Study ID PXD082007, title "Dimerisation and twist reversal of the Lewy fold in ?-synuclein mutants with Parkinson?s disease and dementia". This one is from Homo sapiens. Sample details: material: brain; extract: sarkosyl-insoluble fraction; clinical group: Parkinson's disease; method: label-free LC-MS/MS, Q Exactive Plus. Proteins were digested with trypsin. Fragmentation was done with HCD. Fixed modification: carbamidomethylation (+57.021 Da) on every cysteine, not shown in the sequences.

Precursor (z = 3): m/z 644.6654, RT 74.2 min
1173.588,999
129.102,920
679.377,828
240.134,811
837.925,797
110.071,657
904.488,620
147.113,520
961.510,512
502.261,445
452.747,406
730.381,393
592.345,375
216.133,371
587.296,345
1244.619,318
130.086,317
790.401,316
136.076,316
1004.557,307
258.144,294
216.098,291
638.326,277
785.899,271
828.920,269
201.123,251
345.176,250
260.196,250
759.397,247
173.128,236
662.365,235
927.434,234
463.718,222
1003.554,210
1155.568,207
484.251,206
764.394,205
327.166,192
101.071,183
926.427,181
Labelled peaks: 147.113 y1 +K; 260.196 y2 +L; 592.345 y5 +GFQ; 679.377 y6 +S; 904.488 y8 +PQ; 452.747 y8++; 961.510 y9 +G; 1173.588 y11 +PD; 587.296 y11++; 1244.619 y12 +A; 730.381 y14++ +SK; 837.925 y16++ +SQ; 258.144 b3 +GSI; 345.176 b4 +S; 759.397 b8; 129.102 y1-H2O; 130.086 y1-NH3; 790.401 y7-NH3; 1155.568 y11-H2O; 785.899 y15-NH3++; 828.920 y16-H2O++; 240.134 b3-H2O; 327.166 b4-H2O; 173.128 int SI-CO; 201.123 int SI; 216.098 int SQ; 216.133 int SK; 101.071 immonium Q
Possible sequences:
- GSISQSKAPDGPQSGFQLK [confident, 99%]
PTMs: none
Formula: C83H134N24O29
Theoretical neutral mass: 1930.9749 Da
Error: -0.3 ppm
Explained intensity: 77%
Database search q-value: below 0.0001
Source protein: Ankyrin-3 (ANK3, Q12955)
Measured neutral mass: 1930.974 Da
Residues the ladder does not order: G1-I3, S6-K7, P9-D10, P12-Q13, G15-Q17